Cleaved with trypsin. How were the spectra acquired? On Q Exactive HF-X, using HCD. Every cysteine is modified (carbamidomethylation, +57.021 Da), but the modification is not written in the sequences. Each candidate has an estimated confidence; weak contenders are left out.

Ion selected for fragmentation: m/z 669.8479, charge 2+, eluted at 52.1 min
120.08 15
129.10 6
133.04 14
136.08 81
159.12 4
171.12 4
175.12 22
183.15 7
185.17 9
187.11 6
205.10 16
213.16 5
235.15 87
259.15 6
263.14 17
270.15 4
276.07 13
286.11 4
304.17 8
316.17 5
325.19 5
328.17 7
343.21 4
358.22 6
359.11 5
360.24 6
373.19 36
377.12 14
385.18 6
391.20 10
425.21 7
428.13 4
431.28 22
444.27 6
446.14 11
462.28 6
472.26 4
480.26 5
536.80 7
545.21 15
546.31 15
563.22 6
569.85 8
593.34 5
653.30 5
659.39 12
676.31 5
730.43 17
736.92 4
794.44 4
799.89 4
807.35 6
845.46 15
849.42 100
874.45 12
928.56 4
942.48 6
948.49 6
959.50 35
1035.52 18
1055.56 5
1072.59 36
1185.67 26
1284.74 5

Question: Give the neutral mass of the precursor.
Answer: The calculation (m/z − 1.00728) × 2 returns 1337.681 Da.

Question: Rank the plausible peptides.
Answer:
1) FGVSVPVSEFDR (near certain)

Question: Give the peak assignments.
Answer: 120.08: immonium F | 175.12: y1 | 205.10: b2 | 304.17: b3 | 373.19: b4-H2O | 391.20: b4 | 425.21: y7++ | 472.26: b5-H2O | 653.30: y5 | 849.42: y7 | 948.49: y8 | 1035.52: y9
Likely co-fragmented peptide: YVCDTSVILNDALDAGKR [z=3] - 263.14: b2 | 431.28: y4 | 546.31: y5 | 659.39: y6 | 730.43: y7 | 845.46: y8 | 959.50: y9 | 1072.59: y10 | 1185.67: y11 | 1284.74: y12